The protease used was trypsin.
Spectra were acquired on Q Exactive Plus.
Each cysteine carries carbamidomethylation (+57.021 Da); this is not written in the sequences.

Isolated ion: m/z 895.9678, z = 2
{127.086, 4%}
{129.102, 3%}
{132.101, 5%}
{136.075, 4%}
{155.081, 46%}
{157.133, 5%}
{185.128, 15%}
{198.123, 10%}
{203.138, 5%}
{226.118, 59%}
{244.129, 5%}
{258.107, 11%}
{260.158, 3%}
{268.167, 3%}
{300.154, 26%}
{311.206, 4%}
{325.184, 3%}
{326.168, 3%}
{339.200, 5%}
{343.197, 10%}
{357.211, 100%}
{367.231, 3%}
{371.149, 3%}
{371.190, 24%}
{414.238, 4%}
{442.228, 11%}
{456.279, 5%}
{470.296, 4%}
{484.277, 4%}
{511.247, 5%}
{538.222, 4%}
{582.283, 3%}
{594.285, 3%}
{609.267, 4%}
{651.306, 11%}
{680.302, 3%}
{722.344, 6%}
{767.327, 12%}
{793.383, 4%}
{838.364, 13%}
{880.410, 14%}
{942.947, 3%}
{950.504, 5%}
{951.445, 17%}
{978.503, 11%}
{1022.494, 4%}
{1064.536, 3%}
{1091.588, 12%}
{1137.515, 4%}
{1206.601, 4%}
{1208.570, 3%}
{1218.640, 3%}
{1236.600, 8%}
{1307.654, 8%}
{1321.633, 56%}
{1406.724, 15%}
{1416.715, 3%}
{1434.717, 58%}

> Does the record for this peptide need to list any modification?
No modifications to list.

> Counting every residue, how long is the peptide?
19 residues in total.

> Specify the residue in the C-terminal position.
L/I (leucine or isoleucine).

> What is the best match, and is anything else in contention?
IADALASAAGHLDDLPGAL, 0.99

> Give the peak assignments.
127.086 internal-PG-CO
132.101 y1+
155.081 internal-PG
157.133 a2+
185.128 b2+
203.138 y2+
226.118 internal-PGA
258.107 internal-ADA
260.158 y3+
300.154 b3+
326.168 internal-DLP
339.200 y4-H2O+
343.197 a4+
357.211 y4+
371.190 b4+
456.279 a5+
470.296 y5+
484.277 b5+
950.504 a11+
978.503 b11+
1091.588 b12+
1206.601 b13+
1307.654 y14+
1321.633 b14+
1406.724 a15+
1416.715 b15-H2O+
1434.717 b15+